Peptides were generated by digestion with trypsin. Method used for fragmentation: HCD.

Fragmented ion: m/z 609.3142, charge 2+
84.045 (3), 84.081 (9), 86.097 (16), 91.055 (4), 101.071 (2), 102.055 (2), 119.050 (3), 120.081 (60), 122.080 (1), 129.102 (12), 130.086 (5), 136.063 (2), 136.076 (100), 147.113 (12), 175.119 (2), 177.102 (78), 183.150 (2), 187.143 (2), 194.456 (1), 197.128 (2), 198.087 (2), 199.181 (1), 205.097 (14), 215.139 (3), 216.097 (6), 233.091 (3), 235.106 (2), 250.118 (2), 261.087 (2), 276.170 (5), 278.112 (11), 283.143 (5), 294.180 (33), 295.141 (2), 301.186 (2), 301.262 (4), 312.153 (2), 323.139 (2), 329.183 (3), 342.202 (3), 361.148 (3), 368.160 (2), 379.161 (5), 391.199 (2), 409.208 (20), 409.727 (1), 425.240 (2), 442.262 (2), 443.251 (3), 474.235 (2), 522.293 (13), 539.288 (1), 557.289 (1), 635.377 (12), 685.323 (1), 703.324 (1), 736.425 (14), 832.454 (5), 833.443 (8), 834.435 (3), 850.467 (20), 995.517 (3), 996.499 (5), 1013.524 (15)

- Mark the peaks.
  84.081 [imm. K-NH3] | 86.097 [imm. L/I] | 120.081 [imm. F] | 129.102 [y1-H2O] | 130.086 [y1-NH3] | 136.076 [imm. Y] | 147.113 [y1] | 177.102 [a2] | 187.143 [internal-TL-CO] | 197.128 [internal-TL-H2O] | 198.087 [internal-NT-H2O] | 205.097 [b2] | 215.139 [internal-TL] | 216.097 [internal-NT] | 250.118 [internal-YN-CO] | 276.170 [y2-H2O] | 278.112 [internal-YN] | 294.180 [y2] | 329.183 [internal-NTL] | 342.202 [internal-LLD] | 361.148 [internal-YNT-H2O] | 368.160 [b3] | 379.161 [internal-YNT] | 391.199 [y3-H2O] | 409.208 [y3] | 442.262 [internal-NTLL] | 443.251 [internal-TLLD] | 522.293 [y4] | 635.377 [y5] | 736.425 [y6] | 832.454 [y7-H2O] | 833.443 [y7-NH3] | 850.467 [y7] | 995.517 [y8-H2O] | 996.499 [y8-NH3] | 1013.524 [y8]

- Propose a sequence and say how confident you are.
  GFYNTLLDFK
Probability correct: 99%

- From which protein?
  Ribulose bisphosphate carboxylase large chain (rbcL, G9FID8, Phaeocystis antarctica), residues 347 to 356 (other genes whose proteins hold it: 2).